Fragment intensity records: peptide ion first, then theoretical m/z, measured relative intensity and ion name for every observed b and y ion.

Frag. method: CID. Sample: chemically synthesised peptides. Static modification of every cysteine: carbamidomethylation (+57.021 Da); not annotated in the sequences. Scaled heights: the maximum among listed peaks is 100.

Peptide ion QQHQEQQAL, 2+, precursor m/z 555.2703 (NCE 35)
* 203.139 : 8 = y2
* 257.124 : 4 = b2
* 326.146 : 2 = b5²⁺
* 331.198 : 6 = y3
* 390.175 : 6 = b6²⁺
* 394.183 : 3 = b3
* 427.212 : 1 = y7²⁺
* 454.204 : 36 = b7²⁺
* 489.723 : 100 = b8²⁺
* 588.299 : 2 = y5
* 651.284 : 4 = b5
* 716.357 : 3 = y6
* 779.343 : 9 = b6
* 853.416 : 2 = y7
* 907.402 : 6 = b7

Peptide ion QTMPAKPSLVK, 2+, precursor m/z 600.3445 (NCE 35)
* 230.114 : 18 = b2
* 246.181 : 4 = y2
* 272.179 : 1 = y5²⁺
* 329.173 : 1 = b6²⁺
* 336.226 : 1 = y6²⁺
* 359.265 : 7 = y3
* 361.154 : 10 = b3
* 377.699 : 1 = b7²⁺
* 420.271 : 34 = y8²⁺
* 446.297 : 2 = y4
* 458.207 : 1 = b4
* 485.791 : 36 = y9²⁺
* 527.292 : 16 = b10²⁺
* 529.244 : 11 = b5
* 536.315 : 11 = y10²⁺
* 543.350 : 35 = y5
* 657.339 : 3 = b6
* 671.445 : 7 = y6
* 742.482 : 6 = y7
* 754.392 : 1 = b7
* 839.535 : 100 = y8
* 841.424 : 3 = b8
* 954.508 : 4 = b9
* 970.575 : 24 = y9
* 1053.576 : 14 = b10
* 1071.623 : 5 = y10

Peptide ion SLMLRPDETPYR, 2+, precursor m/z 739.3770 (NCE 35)
* 332.164 : 4 = b3
* 338.182 : 1 = y2
* 349.705 : 1 = b6²⁺
* 407.218 : 1 = b7²⁺
* 435.235 : 8 = y3
* 439.206 : 1 = y7²⁺
* 445.248 : 2 = b4
* 517.257 : 4 = y8²⁺
* 522.263 : 2 = b9²⁺
* 536.283 : 48 = y4
* 570.790 : 2 = b10²⁺
* 573.799 : 7 = y9²⁺
* 601.349 : 15 = b5
* 639.319 : 4 = y10²⁺
* 652.321 : 2 = b11²⁺
* 665.325 : 79 = y5
* 698.402 : 2 = b6
* 780.352 : 2 = y6
* 813.429 : 100 = b7
* 877.405 : 46 = y7
* 942.471 : 46 = b8
* 1033.506 : 1 = y8
* 1043.519 : 17 = b9
* 1140.572 : 1 = b10
* 1146.590 : 1 = y9
* 1277.631 : 1 = y10
* 1303.635 : 13 = b11

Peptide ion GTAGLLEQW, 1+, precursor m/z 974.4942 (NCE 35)
* 333.156 : 4 = y2
* 400.219 : 5 = b5
* 462.198 : 7 = y3
* 513.303 : 17 = b6
* 575.282 : 15 = y4
* 642.346 : 32 = b7
* 688.366 : 4 = y5
* 745.388 : 13 = y6
* 770.404 : 100 = b8
* 816.425 : 26 = y7

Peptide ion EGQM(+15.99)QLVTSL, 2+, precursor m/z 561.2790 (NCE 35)
* 187.071 : 1 = b2
* 219.134 : 16 = y2
* 315.130 : 1 = b3
* 320.182 : 45 = y3
* 419.250 : 15 = y4
* 462.165 : 3 = b4
* 532.334 : 9 = y5
* 590.224 : 9 = b5
* 660.393 : 4 = y6
* 703.308 : 20 = b6
* 802.376 : 100 = b7
* 807.428 : 3 = y7
* 903.424 : 39 = b8
* 935.487 : 1 = y8
* 990.456 : 4 = b9
* 992.508 : 1 = y9

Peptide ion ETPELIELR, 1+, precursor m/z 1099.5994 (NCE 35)
* 328.150 : 1 = b3
* 417.246 : 1 = y3
* 457.193 : 1 = b4
* 530.330 : 4 = y4
* 570.277 : 10 = b5
* 643.414 : 79 = y5
* 683.361 : 8 = b6
* 772.456 : 3 = y6
* 812.404 : 6 = b7
* 869.509 : 28 = y7
* 925.488 : 2 = b8
* 970.557 : 100 = y8

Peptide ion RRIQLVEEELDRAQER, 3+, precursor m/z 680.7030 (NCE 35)
* 213.650 : 1 = b3²⁺
* 252.132 : 1 = y4²⁺
* 304.162 : 3 = y2
* 313.210 : 2 = b2
* 330.183 : 100 = y5²⁺
* 334.222 : 2 = b5²⁺
* 383.756 : 3 = b6²⁺
* 387.696 : 2 = y6²⁺
* 426.294 : 3 = b3
* 432.220 : 6 = y3
* 444.238 : 42 = y7²⁺
* 448.277 : 17 = b7²⁺
* 503.257 : 25 = y4
* 508.760 : 73 = y8²⁺
* 554.352 : 3 = b4
* 573.281 : 72 = y9²⁺
* 577.320 : 14 = b9²⁺
* 633.862 : 7 = b10²⁺
* 659.358 : 12 = y5
* 667.436 : 27 = b5
* 687.336 : 4 = y11²⁺
* 691.375 : 57 = b11²⁺
* 743.878 : 5 = y12²⁺
* 766.505 : 6 = b6
* 769.426 : 7 = b12²⁺
* 774.385 : 2 = y6
* 804.944 : 3 = b13²⁺
* 807.908 : 10 = y13²⁺
* 864.450 : 65 = y14²⁺
* 868.974 : 36 = b14²⁺
* 887.469 : 2 = y7
* 895.547 : 31 = b7
* 933.495 : 95 = b15²⁺
* 942.500 : 39 = y15²⁺
* 1016.512 : 1 = y8
* 1024.590 : 14 = b8
* 1145.555 : 1 = y9
* 1153.632 : 5 = b9
* 1266.716 : 1 = b10
* 1274.597 : 1 = y10
* 1373.666 : 1 = y11
* 1381.743 : 17 = b11
* 1486.750 : 1 = y12
* 1608.882 : 1 = b13
* 1736.940 : 1 = b14

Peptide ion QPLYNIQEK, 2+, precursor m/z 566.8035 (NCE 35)
* 226.119 : 2 = b2
* 259.153 : 1 = y4²⁺
* 276.155 : 12 = y2
* 316.174 : 1 = y5²⁺
* 339.203 : 2 = b3
* 397.706 : 2 = y6²⁺
* 404.214 : 34 = y3
* 454.248 : 55 = y7²⁺
* 502.266 : 3 = b4
* 502.774 : 3 = y8²⁺
* 517.298 : 41 = y4
* 616.309 : 1 = b5
* 631.341 : 100 = y5
* 729.393 : 1 = b6
* 794.404 : 46 = y6
* 857.452 : 1 = b7
* 907.488 : 10 = y7
* 986.494 : 1 = b8
* 1004.541 : 1 = y8

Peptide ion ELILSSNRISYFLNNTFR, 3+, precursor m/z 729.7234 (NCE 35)
* 243.134 : 7 = b2
* 269.143 : 1 = y4²⁺
* 322.187 : 8 = y2
* 326.164 : 1 = y5²⁺
* 356.218 : 9 = b3
* 382.706 : 5 = y6²⁺
* 423.235 : 12 = y3
* 456.240 : 11 = y7²⁺
* 457.259 : 7 = b8²⁺
* 469.302 : 6 = b4
* 513.801 : 7 = b9²⁺
* 537.278 : 24 = y4
* 537.772 : 24 = y8²⁺
* 556.334 : 3 = b5
* 557.317 : 9 = b10²⁺
* 581.288 : 5 = y9²⁺
* 637.830 : 2 = y10²⁺
* 638.848 : 11 = b11²⁺
* 643.366 : 11 = b6
* 651.321 : 76 = y5
* 712.383 : 63 = b12²⁺
* 715.881 : 4 = y11²⁺
* 757.409 : 1 = b7
* 764.405 : 45 = y6
* 768.925 : 31 = b13²⁺
* 772.902 : 11 = y12²⁺
* 816.418 : 35 = y13²⁺
* 859.934 : 94 = y14²⁺
* 882.968 : 10 = b15²⁺
* 911.473 : 33 = y7
* 913.510 : 6 = b8
* 916.476 : 100 = y15²⁺
* 1026.594 : 4 = b9
* 1029.560 : 1 = y17²⁺
* 1074.537 : 11 = y8
* 1113.626 : 5 = b10
* 1161.569 : 15 = y9
* 1274.653 : 1 = y10
* 1276.690 : 5 = b11
* 1423.758 : 2 = b12
* 1536.842 : 1 = b13
* 1544.797 : 1 = y12

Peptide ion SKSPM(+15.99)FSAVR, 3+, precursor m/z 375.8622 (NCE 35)
* 108.571 : 1 = b2²⁺
* 152.087 : 1 = b3²⁺
* 173.116 : 4 = y3²⁺
* 175.119 : 10 = y1
* 200.613 : 2 = b4²⁺
* 216.134 : 34 = b2
* 216.632 : 34 = y4²⁺
* 274.131 : 84 = b5²⁺
* 274.187 : 84 = y2
* 290.166 : 27 = y5²⁺
* 303.166 : 8 = b3
* 345.224 : 71 = y3
* 347.665 : 60 = b6²⁺
* 391.181 : 29 = b7²⁺
* 400.219 : 13 = b4
* 412.210 : 37 = y7²⁺
* 426.700 : 8 = b8²⁺
* 432.257 : 57 = y4
* 455.726 : 100 = y8²⁺
* 476.234 : 7 = b9²⁺
* 519.774 : 9 = y9²⁺
* 547.254 : 21 = b5
* 579.325 : 69 = y5
* 694.323 : 5 = b6
* 726.360 : 1 = y6
* 781.355 : 1 = b7
* 852.392 : 1 = b8